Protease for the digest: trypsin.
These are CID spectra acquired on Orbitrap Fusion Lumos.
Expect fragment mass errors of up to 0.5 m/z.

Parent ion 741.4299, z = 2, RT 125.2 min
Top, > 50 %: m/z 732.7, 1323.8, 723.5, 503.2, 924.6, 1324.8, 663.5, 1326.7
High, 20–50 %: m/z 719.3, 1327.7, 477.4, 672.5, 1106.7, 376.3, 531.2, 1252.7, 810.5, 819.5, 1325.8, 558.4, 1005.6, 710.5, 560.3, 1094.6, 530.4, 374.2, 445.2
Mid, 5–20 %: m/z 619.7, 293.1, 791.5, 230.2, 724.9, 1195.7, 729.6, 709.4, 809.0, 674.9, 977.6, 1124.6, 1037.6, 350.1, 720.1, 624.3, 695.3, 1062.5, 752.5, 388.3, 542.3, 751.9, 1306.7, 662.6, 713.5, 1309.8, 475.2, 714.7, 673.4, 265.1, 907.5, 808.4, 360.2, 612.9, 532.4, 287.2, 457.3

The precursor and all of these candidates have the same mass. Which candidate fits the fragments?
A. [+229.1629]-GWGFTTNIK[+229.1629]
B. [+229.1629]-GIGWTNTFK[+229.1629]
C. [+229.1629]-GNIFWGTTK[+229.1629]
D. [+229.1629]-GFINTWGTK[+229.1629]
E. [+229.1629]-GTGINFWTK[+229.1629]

E ([+229.1629]-GTGINFWTK[+229.1629]). Tally of matched b and y ions: 5 for A, 7 for B, 6 for C, 8 for D and 16 for E.

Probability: 0.99
Fragment ions:
| m/z | ion |
|---|---|
| 287.2 | b1+ |
| 360.2 | a2+ |
| 376.3 | y1+ |
| 388.3 | b2+ |
| 445.2 | b3+ |
| 477.4 | y2+ |
| 530.4 | a4+ |
| 558.4 | b4+ |
| 663.5 | y3+ |
| 672.5 | b5+ |
| 673.4 | b5+ iso1 |
| 732.7 | prec-H2O++ |
| 791.5 | a6+ |
| 810.5 | y4+ |
| 819.5 | b6+ |
| 907.5 | y5-NH3+ |
| 924.6 | y5+ |
| 977.6 | a7+ |
| 1005.6 | b7+ |
| 1037.6 | y6+ |
| 1094.6 | y7+ |
| 1106.7 | b8+ |
| 1195.7 | y8+ |